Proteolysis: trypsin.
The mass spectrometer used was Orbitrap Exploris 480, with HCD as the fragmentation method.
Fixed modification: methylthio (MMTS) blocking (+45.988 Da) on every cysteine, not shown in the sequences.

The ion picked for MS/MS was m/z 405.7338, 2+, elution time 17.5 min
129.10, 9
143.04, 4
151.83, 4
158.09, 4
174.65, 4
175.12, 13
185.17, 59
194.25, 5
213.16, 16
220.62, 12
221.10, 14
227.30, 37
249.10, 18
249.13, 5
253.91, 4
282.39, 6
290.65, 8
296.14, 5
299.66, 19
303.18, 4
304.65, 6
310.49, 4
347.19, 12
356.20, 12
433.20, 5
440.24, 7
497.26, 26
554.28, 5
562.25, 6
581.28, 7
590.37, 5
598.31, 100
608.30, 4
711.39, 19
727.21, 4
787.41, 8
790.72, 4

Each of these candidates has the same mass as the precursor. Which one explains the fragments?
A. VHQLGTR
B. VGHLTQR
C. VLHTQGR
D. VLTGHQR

The answer is VLTGHQR, option D.

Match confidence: near certain
Annotation: y1 (175.12), y2 (303.18), y3 (440.24), y4 (497.26), y4^2 (249.13), y5 (598.31), y5^2 (299.66), y6 (711.39), y6^2 (356.20), b2 (213.16), y1-17 (158.09), y5-17 (581.28), y5-18^2 (290.65), y6-18^2 (347.19), a2 (185.17), TGH internal (296.14)